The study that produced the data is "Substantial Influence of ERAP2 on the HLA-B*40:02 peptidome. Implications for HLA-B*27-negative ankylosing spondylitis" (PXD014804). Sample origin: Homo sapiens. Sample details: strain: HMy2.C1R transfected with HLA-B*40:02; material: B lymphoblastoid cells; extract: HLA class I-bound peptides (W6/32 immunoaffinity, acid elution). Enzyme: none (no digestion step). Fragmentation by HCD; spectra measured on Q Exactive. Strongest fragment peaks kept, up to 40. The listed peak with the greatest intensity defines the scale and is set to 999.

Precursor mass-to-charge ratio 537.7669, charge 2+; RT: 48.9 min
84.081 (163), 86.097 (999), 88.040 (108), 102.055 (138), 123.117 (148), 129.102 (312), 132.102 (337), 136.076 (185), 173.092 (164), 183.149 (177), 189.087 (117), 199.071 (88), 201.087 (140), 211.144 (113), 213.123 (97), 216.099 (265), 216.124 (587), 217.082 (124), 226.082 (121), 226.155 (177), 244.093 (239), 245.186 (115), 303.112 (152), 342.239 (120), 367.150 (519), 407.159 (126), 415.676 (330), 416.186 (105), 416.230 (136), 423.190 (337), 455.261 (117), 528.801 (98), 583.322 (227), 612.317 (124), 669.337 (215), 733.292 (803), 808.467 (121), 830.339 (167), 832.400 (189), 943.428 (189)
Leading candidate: REAM[Oxidation]NDPLL
Match confidence: 0.90
Modified residues: oxidation on M4
Calculated monoisotopic mass: 1073.5175 Da
Precursor mass error: +1.6 ppm
Share of listed intensity explained: 51%
Bonds covered: 3 of 8
Protein match: ATP-dependent RNA helicase DHX15 (DHX15, O43143)
Organism: Homo sapiens
Measured neutral mass: 1073.519 Da
Residues the ladder does not order: R1-D6
Matched peaks: 86.097 -> immonium L/I, 88.040 -> immonium D, 102.055 -> immonium E, 132.102 -> y1, 173.092 -> int. EA-CO, 183.149 -> int. PL-CO, 201.087 -> int. EA, 211.144 -> int. PL, 245.186 -> y2, 342.239 -> y3, 367.150 -> b6++, 407.159 -> b7-NH3++, 415.676 -> b7++, 733.292 -> b6, 830.339 -> b7, 943.428 -> b8